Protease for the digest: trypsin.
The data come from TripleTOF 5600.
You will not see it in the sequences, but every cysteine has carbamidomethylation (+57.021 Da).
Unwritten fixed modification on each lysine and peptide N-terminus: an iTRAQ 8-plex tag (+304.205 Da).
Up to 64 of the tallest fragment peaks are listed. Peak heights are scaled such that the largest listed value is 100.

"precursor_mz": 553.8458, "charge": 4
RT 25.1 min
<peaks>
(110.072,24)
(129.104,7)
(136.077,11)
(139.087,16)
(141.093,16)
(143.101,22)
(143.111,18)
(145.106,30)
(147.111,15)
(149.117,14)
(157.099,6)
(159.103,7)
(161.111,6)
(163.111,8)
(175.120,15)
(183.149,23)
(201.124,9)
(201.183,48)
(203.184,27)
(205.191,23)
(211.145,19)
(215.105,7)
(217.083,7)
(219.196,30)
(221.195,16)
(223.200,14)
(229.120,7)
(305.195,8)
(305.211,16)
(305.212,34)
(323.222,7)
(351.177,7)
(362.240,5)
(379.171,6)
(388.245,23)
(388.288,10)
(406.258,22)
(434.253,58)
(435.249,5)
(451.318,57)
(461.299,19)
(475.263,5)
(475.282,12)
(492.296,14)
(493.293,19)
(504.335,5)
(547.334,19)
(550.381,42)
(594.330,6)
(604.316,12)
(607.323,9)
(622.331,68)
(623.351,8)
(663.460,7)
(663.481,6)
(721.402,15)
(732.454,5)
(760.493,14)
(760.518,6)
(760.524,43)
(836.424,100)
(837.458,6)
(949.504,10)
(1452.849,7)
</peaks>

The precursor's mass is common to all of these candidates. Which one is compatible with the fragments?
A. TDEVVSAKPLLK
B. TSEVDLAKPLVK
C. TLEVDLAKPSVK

B fits best. Ion matches (b and y): 2 for A, 11 for B and 3 for C.

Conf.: 99%
Labelled peaks:
mz,ion
305.212,cleaved tag
406.258,b1
451.318,y1
475.282,b2-H2O
493.293,b2
550.381,y2
594.330,a3
604.316,b3-H2O
622.331,b3
663.481,y3
721.402,b4
732.454,internal DLAK
760.524,y4
836.424,b5
949.504,b6
1452.849,b8